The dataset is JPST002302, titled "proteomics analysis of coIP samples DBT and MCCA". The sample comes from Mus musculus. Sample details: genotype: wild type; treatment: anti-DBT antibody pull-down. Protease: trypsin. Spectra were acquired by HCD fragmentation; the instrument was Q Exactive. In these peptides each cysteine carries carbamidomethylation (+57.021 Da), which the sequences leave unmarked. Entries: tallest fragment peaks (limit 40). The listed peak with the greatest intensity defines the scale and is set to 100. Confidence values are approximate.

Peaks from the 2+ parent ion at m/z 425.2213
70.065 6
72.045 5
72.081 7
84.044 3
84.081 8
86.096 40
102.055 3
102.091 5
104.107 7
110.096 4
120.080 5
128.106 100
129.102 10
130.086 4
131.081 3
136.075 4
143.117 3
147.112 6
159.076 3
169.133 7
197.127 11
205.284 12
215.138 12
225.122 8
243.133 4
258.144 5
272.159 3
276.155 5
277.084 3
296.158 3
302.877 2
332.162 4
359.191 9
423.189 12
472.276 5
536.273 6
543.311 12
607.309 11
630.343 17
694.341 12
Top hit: [Acetyl]-LSAIM[Oxidation]EK (90%)
Modified residues: acetylation on the N-terminus and oxidation on M5
Molecular formula: C36H64N8O13S
Theoretical neutral mass: 848.4314 Da
Precursor error: -3.9 ppm
Share of listed intensity explained: 80%
Cleavages seen: 6 of 6
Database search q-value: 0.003
Organism: Mus musculus
Ion assignments:
- immonium E-H2O, 84.044
- immonium K-NH3, 84.081
- immonium L/I, 86.096
- immonium E, 102.055
- a1, 128.106
- y1-H2O, 129.102
- y1-NH3, 130.086
- internal SA-CO, 131.081
- y1, 147.112
- internal SA, 159.076
- a2, 215.138
- b2-H2O, 225.122
- b2, 243.133
- y2-H2O, 258.144
- internal SAI, 272.159
- y2, 276.155
- internal M[Oxidation]E, 277.084
- b3-H2O, 296.158
- internal AIM[Oxidation], 332.162
- y3-CH4SO, 359.191
- y3, 423.189
- y4-CH4SO, 472.276
- y4, 536.273
- y5-CH4SO, 543.311
- y5, 607.309
- y6-CH4SO, 630.343
- y6, 694.341